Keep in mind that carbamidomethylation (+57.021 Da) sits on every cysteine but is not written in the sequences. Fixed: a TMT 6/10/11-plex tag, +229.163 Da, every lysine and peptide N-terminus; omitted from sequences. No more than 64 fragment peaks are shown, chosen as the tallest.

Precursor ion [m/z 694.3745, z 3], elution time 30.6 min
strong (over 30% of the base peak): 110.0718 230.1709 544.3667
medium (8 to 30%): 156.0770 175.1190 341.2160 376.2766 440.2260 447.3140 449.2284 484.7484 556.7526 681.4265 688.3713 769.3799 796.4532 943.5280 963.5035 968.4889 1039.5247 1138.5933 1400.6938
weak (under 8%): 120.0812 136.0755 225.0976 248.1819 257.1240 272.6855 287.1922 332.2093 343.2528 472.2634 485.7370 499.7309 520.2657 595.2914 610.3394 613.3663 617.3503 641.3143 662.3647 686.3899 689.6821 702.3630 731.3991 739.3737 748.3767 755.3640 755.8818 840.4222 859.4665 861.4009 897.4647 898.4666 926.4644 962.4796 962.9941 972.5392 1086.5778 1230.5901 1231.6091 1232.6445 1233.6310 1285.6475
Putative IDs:
1. GPPEETGAAVFDHPAK (99%)
PTMs: only the fixed ones; Precursor error: +1.0 ppm; Explained intensity: 58%; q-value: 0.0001; Protein: Cyclin-T1 (Ccnt1, A0ABK0LWR1)
Fragment annotation:
- Imm-H, 110.0718
- Imm-F, 120.0812
- intact tag, 230.1709
- y3^2, 272.6855
- b1, 287.1922
- y4^2, 341.2160
- y1, 376.2766
- y2, 447.3140
- y6^2, 472.2634
- y3, 544.3667
- b4, 610.3394
- y4, 681.4265
- precursor-H2O^3, 688.3713
- b13^2, 769.3799
- y5, 796.4532
- b6, 840.4222
- y6, 943.5280
- b8, 968.4889
- b9, 1039.5247
- b10, 1138.5933
- b12, 1400.6938

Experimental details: The specimen is from Rattus norvegicus. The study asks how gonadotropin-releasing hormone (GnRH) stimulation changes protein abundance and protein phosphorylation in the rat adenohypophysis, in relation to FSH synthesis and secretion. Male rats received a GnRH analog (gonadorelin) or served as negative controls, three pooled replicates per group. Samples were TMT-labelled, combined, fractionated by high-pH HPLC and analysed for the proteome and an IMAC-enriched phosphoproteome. Conditions of this sample: material: adenohypophysis; multiplexed conditions: negative control and GnRH (gonadorelin) treated. Cleavage enzyme: trypsin. Spectra from Q Exactive HF, fragmentation method HCD.